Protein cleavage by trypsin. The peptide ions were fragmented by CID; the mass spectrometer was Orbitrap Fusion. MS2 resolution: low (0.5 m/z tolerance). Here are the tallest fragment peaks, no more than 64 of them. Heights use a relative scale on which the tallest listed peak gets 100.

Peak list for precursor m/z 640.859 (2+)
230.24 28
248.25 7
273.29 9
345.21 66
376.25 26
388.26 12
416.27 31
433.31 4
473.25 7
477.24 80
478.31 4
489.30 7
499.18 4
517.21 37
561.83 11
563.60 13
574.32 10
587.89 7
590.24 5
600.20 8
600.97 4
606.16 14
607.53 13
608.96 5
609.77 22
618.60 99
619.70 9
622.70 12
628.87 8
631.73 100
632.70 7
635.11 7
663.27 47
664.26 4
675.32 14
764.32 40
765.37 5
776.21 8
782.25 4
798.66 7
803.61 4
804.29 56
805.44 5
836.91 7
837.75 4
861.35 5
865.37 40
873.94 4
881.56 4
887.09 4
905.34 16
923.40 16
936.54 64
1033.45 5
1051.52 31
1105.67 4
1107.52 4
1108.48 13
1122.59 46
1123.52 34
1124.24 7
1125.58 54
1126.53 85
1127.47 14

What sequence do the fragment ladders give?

With a charge of 2+, the precursor at m/z 640.859 amounts to 1279.703 Da as a neutral molecule.

The y series is read from the C-terminus and starts from water plus a proton (19.018):
y1 376.25: +357.23 = K(+229.16)
y2 477.24: +100.99 = T
y3 606.16: +128.92 = E
y4 663.27: +57.11 = G
y5 764.32: +101.05 = T
y6 865.37: +101.05 = T
y7 936.54: +71.17 = A
Last y ion to MH+: 344.17 = D with the terminal +229.16

Reading the b ions from the N-terminus, with a proton (1.007) as the start:
b1 345.21: +344.20 = D with the terminal +229.16
b2 416.27: +71.06 = A
b3 517.21: +100.94 = T
b5 675.32: +158.11 = a gap that fits A + S, or G + T (order open)
b6 804.29: +128.97 = E
b7 905.34: +101.05 = T
From the last b ion to the whole peptide (MH+ - H2O): 357.36 = K(+229.16)

Calculated mass 1279.703 Da; matched peptide [TMT6plex]-DATTGETK[TMT6plex].

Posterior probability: 99%
Assigned peaks: 376.25 y(1), 477.24 y(2), 606.16 y(3), 663.27 y(4), 764.32 y(5), 865.37 y(6), 433.31 y(6)^2, 936.54 y(7), 345.21 b(1), 416.27 b(2), 517.21 b(3), 675.32 b(5), 804.29 b(6), 905.34 b(7), 499.18 b(3)-H2O, 600.20 b(4)-H2O, 388.26 a(2), 489.30 a(3), 590.24 a(4), 631.73 parent-H2O^2, 478.31 y(2) iso1, 664.26 y(4) iso1, 765.37 y(5) iso1, 805.44 b(6) iso1